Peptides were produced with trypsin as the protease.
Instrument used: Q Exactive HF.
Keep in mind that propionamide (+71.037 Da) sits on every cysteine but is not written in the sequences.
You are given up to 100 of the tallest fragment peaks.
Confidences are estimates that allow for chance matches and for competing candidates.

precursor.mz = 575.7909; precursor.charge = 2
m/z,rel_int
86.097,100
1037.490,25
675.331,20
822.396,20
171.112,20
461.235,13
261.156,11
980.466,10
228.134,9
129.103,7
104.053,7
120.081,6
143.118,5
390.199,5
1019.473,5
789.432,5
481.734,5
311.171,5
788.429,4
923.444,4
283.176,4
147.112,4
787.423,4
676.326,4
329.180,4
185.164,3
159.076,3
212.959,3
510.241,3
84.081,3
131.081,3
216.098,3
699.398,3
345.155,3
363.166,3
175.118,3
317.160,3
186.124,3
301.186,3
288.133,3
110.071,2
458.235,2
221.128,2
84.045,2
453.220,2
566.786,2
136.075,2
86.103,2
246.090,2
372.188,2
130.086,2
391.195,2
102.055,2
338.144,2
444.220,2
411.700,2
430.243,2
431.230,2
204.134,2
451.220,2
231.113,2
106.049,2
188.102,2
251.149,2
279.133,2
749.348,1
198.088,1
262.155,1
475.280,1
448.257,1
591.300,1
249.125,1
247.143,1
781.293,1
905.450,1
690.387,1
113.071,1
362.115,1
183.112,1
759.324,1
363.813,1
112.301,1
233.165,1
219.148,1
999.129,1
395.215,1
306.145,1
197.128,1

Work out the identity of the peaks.
immonium E-H2O at 84.05 | immonium K-NH3 at 84.08 | immonium L/I at 86.10 | immonium E at 102.06 | immonium F at 120.08 | y1-H2O at 129.10 | y1-NH3 at 130.09 | GT-CO internal at 131.08 | a2 at 143.12 | y1 at 147.11 | GT internal at 159.08 | b2 at 171.11 | y2-H2O at 186.12 | GGT-H2O internal at 198.09 | y2 at 204.13 | GGT internal at 216.10 | FV-CO internal at 219.15 | TF-CO internal at 221.13 | b3 at 228.13 | TF-H2O internal at 231.11 | FV internal at 247.14 | TF internal at 249.13 | y3 at 261.16 | GTF-H2O internal at 288.13 | a4 at 301.19 | GTF internal at 306.15 | b4-H2O at 311.17 | b4 at 329.18 | GGTF internal at 363.17 | y4-H2O at 372.19 | y4 at 390.20 | y8²⁺ at 411.70 | y9-H2O²⁺ at 453.22 | b5-H2O at 458.24 | y5 at 461.24 | y10-H2O²⁺ at 481.73 | y11-H2O²⁺ at 510.24 | precursor-H2O²⁺ at 566.79 | y7 at 675.33 | y8 at 822.40 | y9 at 923.44 | y10 at 980.47 | y11-H2O at 1019.47 | y11 at 1037.49

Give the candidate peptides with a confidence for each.
1) IGGTFVDAEGGK [99%]

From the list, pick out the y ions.
y1, y2, y3, y4, y5, y7, y8, y9, y10 and y11.

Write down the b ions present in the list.
b2, b3 and b4.

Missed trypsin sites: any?
Missed sites: 0.

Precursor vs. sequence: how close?
Error in ppm: +0.6 (calculated m/z 575.7906).